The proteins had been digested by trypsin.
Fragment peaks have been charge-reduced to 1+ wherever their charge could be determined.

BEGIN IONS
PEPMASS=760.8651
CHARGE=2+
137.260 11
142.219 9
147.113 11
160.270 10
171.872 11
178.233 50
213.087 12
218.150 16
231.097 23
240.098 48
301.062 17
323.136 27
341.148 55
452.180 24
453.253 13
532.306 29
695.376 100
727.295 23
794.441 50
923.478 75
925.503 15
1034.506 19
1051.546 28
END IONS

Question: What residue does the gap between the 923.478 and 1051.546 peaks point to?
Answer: The difference is 128.068, which corresponds to glutamine (Q), residue mass 128.059.

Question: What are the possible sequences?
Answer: (pyro)-QQTEQEVYSQVAK, confident

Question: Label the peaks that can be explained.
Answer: y1 at 147.11, TE-18 internal at 213.09, y2 at 218.15, TE internal at 231.10, b2 at 240.10, b3-18 at 323.14, b3 at 341.15, b4-18 at 452.18, y5 at 532.31, y6 at 695.38, b6 at 727.30, y7 at 794.44, y8 at 923.48, y9-17 at 1034.51, y9 at 1051.55

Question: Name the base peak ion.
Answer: You are looking at y6 at m/z 695.376, which corresponds to the last 6 residues (YSQVAK), charge 1+.